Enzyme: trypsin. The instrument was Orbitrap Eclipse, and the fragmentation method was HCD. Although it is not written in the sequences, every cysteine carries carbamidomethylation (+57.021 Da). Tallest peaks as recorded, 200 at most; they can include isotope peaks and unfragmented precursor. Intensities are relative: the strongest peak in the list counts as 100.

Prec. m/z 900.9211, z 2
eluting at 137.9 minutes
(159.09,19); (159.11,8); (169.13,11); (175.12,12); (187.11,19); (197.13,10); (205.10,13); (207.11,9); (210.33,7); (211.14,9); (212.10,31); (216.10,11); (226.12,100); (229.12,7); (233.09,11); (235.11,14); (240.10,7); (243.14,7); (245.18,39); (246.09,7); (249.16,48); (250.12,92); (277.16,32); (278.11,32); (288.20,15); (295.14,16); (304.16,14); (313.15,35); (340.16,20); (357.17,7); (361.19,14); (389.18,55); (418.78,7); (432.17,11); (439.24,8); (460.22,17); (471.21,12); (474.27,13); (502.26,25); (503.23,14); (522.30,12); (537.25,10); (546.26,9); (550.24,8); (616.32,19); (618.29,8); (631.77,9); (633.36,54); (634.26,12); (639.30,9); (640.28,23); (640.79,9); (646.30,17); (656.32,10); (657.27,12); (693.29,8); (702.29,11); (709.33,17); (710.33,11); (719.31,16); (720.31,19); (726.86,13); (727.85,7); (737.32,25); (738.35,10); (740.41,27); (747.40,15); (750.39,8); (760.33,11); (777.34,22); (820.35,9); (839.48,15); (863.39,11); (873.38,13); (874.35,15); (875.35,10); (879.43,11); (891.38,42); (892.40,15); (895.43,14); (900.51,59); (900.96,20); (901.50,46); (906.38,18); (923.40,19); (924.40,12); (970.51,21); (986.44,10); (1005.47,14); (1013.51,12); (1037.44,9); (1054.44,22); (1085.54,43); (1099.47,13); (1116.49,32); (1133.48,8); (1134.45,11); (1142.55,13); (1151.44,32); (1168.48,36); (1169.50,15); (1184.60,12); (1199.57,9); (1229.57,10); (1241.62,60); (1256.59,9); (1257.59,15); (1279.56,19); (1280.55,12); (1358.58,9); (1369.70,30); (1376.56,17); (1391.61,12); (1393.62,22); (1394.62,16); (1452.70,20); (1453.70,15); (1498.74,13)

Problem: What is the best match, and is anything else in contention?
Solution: {"NYPNTFWMNPQYLI": "near certain, 99%"}

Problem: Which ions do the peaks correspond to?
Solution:
| m/z | ion |
|---|---|
| 159.09 | imm. W |
| 245.18 | y2 |
| 250.12 | a2 |
| 278.11 | b2 |
| 295.14 | internal PNT-H2O |
| 313.15 | internal PNT |
| 340.16 | internal NPQ |
| 389.18 | internal PQY |
| 432.17 | internal WMN |
| 460.22 | internal PNTF |
| 471.21 | b4-H2O |
| 502.26 | internal PQYL |
| 503.23 | internal NPQY |
| 616.32 | y5-NH3 |
| 633.36 | y5 |
| 646.30 | internal PNTFW |
| 709.33 | a6 |
| 710.33 | a6+i |
| 719.31 | b6-H2O |
| 720.31 | b6-NH3 |
| 737.32 | b6 |
| 747.40 | y6 |
| 777.34 | internal PNTFWM |
| 892.40 | precursor-NH3^2 |
| 906.38 | b7-NH3 |
| 923.40 | b7 |
| 924.40 | b7+i |
| 1037.44 | b8-NH3 |
| 1054.44 | b8 |
| 1151.44 | b9-NH3 |
| 1168.48 | b9 |
| 1376.56 | b11-NH3 |
| 1393.62 | b11 |
| 1394.62 | b11+i |